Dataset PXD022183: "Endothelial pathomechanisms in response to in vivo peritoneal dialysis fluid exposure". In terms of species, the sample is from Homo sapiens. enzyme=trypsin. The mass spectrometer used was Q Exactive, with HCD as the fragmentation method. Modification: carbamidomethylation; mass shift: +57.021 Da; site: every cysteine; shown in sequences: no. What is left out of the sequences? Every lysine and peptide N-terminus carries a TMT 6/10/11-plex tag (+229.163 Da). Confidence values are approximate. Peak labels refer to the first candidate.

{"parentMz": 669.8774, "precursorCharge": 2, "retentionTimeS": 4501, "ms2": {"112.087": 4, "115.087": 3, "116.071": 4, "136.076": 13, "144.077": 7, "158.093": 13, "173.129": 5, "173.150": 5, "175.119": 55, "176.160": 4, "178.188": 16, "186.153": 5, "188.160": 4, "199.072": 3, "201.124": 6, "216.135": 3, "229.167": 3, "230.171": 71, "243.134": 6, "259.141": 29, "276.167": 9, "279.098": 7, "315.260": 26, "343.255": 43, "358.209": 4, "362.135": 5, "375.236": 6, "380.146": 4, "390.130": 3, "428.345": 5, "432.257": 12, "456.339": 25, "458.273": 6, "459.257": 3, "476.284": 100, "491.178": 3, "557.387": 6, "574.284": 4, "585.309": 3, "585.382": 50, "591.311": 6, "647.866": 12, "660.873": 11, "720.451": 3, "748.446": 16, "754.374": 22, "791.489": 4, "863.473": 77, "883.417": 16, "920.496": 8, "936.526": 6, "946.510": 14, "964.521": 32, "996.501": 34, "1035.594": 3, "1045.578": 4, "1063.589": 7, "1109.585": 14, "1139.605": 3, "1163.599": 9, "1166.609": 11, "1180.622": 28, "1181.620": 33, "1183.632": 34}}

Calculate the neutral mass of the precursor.
1337.740 Da, found by subtracting 1.00728 from the m/z and multiplying the difference by 2.

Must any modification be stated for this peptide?
Nope.

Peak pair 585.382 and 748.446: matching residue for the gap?
The match is tyrosine (Y): gap 163.064, residue mass 163.063.

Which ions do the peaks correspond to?
175.12 y1 +R, 276.17 y2 +T, 375.24 y3 +V, 476.28 y4 +T, 591.31 y5 +D, 754.37 y6 +Y, 883.42 y7 +E, 996.50 y8 +L, 343.26 b1 +L, 456.34 b2 +L, 585.38 b3 +E, 748.45 b4 +Y, 863.47 b5 +D, 964.52 b6 +T, 1063.59 b7 +V, 158.09 y1-NH3, 259.14 y2-NH3, 358.21 y3-NH3, 458.27 y4-H2O, 459.26 y4-NH3, 574.28 y5-NH3, 946.51 b6-H2O, 1045.58 b7-H2O, 315.26 a1, 428.35 a2, 557.39 a3, 720.45 a4, 936.53 a6, 1035.59 a7, 660.87 prec-H2O²⁺, 173.13 int TV-CO, 201.12 int TV, 243.13 int LE, 279.10 int YD, 362.14 int YDT-H2O, 380.15 int YDT, 112.09 imm(R-NH3), 136.08 imm(Y), 230.17 whole tag

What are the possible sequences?
LLEYDTVTR
Confidence: 99%

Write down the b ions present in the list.
b1, b2, b3, b4, b5, b6 and b7.

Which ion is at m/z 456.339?
Ion b2 is the peak at m/z 456.339: the first 2 residues (LL), charge 1+.